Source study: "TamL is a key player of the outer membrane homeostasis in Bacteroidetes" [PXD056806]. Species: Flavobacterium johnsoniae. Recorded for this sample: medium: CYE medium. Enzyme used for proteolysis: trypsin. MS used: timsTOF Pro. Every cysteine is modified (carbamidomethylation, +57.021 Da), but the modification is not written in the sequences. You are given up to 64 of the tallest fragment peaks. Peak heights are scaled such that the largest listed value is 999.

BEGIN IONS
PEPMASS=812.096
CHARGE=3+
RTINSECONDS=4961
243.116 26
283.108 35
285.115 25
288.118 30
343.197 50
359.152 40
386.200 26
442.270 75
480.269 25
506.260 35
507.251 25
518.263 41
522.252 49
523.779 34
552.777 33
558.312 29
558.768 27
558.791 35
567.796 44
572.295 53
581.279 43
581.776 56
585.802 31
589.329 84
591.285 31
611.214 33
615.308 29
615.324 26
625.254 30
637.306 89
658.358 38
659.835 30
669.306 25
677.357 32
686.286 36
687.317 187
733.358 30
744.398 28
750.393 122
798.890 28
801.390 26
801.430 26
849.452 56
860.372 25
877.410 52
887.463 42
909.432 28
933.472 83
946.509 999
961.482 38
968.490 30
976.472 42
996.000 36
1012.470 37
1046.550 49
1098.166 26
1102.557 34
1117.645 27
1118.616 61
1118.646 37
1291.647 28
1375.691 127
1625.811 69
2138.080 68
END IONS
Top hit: TIQVFSEQLSNAGIPVLMMDIK [very strong]
Calculated mass: 2433.2648 Da | Cleavages seen: 11 of 21 | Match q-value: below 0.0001 | Precursor neutral mass: 2433.266 Da | Order taken from the database: T1-Q3, S6-Q8, S10-G13, M19-K22
Peak labels:
mz,ion
343.197,b3
386.200,internal LSNA
442.270,b4
506.260,y4
572.295,internal PVLMM
589.329,b5
637.306,y5
658.358,b6-H2O
687.317,internal PVLMMD
733.358,y6-NH3
750.393,y6
849.452,y7
933.472,b8
946.509,y8
1046.550,b9
1375.691,b13